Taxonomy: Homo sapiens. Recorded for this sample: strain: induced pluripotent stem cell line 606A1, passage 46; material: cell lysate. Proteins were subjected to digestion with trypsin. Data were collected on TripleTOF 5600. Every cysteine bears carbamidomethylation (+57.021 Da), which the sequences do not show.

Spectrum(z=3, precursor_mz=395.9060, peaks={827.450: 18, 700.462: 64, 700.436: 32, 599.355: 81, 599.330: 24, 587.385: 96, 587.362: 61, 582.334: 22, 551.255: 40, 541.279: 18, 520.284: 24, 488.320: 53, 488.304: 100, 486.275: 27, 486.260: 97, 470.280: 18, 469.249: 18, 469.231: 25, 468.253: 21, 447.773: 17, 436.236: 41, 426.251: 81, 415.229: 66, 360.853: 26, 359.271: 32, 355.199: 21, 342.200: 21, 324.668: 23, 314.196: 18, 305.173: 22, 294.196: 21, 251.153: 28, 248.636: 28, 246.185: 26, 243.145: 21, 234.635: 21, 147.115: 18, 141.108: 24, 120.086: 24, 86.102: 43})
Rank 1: DLEKLDLVIK (medium)
Neutral mass: 1184.696 Da
Fragment matches:
147.115	y1
359.271	y3
587.385	y5
294.196	y5^2+
700.462	y6
486.260	b4
599.330	b5
827.450	b7
468.253	b4-18
469.231	b4-17